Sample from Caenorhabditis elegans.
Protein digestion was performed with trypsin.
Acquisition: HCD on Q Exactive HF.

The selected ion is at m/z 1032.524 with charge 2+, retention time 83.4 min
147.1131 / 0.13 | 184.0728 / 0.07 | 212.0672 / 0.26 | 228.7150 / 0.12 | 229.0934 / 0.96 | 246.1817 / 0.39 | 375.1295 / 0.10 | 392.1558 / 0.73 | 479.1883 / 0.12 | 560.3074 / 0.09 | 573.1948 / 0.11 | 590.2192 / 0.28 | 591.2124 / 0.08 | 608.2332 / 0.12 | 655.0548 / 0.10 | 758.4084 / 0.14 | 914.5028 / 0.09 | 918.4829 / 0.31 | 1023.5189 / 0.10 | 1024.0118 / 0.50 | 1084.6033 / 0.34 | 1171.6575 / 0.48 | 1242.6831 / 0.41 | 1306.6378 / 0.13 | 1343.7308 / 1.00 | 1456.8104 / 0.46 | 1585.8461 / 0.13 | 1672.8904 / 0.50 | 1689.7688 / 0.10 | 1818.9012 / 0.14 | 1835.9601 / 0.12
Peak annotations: 147.1131: y1, 212.0672: b2-NH3, 229.0934: b2, 246.1817: y2, 375.1295: b3-NH3, 392.1558: b3, 479.1883: b4, 560.3074: y5, 590.2192: b5-H2O, 591.2124: b5-NH3, 608.2332: b5, 758.4084: y7, 914.5028: y8, 918.4829: y17 2+, 1023.5189: precursor-H2O 2+, 1024.0118: precursor-NH3 2+, 1084.6033: y10, 1171.6575: y11, 1242.6831: y12, 1306.6378: b12, 1343.7308: y13, 1456.8104: y14, 1585.8461: y15, 1672.8904: y16, 1818.9012: y17-NH3, 1835.9601: y17
Possible sequences:
- NNYSEITASGLRPTGQEVK 0.99
Formula: C87H142N26O32
Backbone bonds with an ion: 13 of 18
Source protein: Acetyl-CoA carboxylase (pod-2, H2L0M0)
Taxon: Caenorhabditis elegans
Precursor neutral mass: 2063.033 Da
Order not fixed by the main ion series: G10-L11, P13-T14, G15-E17